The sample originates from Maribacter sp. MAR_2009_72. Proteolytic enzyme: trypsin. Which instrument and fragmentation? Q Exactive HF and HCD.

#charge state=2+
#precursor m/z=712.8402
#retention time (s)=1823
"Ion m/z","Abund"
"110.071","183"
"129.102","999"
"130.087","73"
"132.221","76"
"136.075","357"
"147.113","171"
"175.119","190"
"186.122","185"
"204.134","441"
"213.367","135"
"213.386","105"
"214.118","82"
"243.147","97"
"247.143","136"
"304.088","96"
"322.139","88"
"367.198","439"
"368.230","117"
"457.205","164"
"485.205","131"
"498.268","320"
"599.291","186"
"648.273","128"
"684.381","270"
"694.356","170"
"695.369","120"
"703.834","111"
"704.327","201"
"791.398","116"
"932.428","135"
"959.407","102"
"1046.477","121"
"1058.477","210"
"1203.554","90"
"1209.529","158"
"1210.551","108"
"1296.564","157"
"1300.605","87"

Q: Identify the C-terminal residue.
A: Lysine (K).

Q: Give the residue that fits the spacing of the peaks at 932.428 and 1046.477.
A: The gap comes to 114.049. The residue that fits is asparagine (N), residue mass 114.043.

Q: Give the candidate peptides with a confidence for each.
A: KSYNSYSEVYGK (firm)

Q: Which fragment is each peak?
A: 147.113 -> y1+ | 204.134 -> y2+ | 367.198 -> y3+ | 932.428 -> y8+ | 1046.477 -> y9+ | 1209.529 -> y10+ | 1296.564 -> y11+ | 959.407 -> b8+ | 1058.477 -> b9+ | 129.102 -> y1-H2O+ | 130.087 -> y1-NH3+ | 186.122 -> y2-H2O+ | 703.834 -> precursor-H2O++ | 704.327 -> precursor-NH3++ | 136.075 -> Y immonium

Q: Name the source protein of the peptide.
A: Uncharacterized protein (SAMN05192540_0664, A0A1H4JZP9, Maribacter dokdonensis), residues 216 to 227.